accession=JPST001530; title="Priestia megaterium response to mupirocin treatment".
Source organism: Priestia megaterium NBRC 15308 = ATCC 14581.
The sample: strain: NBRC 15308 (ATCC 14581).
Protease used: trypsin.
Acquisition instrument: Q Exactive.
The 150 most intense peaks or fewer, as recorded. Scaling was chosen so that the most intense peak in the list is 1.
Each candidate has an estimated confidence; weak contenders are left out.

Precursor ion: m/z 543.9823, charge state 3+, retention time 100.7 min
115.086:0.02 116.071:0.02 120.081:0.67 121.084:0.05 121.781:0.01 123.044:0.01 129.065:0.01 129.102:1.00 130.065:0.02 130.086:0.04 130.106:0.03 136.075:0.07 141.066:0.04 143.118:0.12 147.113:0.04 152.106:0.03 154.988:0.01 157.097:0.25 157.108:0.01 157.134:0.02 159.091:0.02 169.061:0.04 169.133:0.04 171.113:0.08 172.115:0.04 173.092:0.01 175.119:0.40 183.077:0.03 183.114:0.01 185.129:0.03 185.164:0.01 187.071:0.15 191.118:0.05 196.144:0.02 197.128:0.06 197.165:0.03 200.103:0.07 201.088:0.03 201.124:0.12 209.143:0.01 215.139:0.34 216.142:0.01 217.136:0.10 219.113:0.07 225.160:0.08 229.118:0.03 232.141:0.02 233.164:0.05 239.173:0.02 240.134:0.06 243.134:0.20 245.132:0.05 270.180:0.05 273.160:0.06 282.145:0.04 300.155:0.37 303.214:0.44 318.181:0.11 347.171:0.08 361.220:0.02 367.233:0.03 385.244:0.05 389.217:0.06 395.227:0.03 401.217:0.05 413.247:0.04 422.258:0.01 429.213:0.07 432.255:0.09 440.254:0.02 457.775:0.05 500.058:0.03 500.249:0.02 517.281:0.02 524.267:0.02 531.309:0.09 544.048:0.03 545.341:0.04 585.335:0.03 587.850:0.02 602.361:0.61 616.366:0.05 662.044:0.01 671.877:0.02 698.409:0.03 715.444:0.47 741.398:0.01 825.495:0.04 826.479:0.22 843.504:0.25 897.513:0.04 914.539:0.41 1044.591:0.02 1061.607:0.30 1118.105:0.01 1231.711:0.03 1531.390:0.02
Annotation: 175.119 = y1, 303.214 = y2, 432.255 = y3, 602.361 = y5, 715.444 = y6, 843.504 = y7, 422.258 = y7^2, 914.539 = y8, 457.775 = y8^2, 1061.607 = y9, 531.309 = y9^2, 587.850 = y10^2, 1231.711 = y11, 616.366 = y11^2, 157.097 = b2, 270.180 = b3, 157.108 = y1-H2O, 585.335 = y5-NH3, 825.495 = y7-H2O, 826.479 = y7-NH3, 413.247 = y7-H2O^2, 897.513 = y8-NH3, 1044.591 = y9-NH3, 671.877 = y12-H2O^2, 129.102 = a2, 143.118 = internal GL-CO, 169.061 = internal EG-H2O, 171.113 = internal GL, 187.071 = internal EG, 191.118 = internal FA-CO, 200.103 = internal AQ, 215.139 = internal LE-CO, 219.113 = internal FA, 243.134 = internal LE, 282.145 = internal LEG-H2O, 300.155 = internal LEG, 318.181 = internal GLF, 347.171 = internal FAQ, 389.217 = internal GLFA, 120.081 = Imm-F, 121.084 = Imm-F iso1, 130.106 = a2 iso1, 216.142 = internal LE-CO iso1
Sequence: GVLEGLFAQLGLEKR
Confidence: near certain
PTMs: none
Monoisotopic mass: 1628.9250 Da
Error: +0.0 ppm
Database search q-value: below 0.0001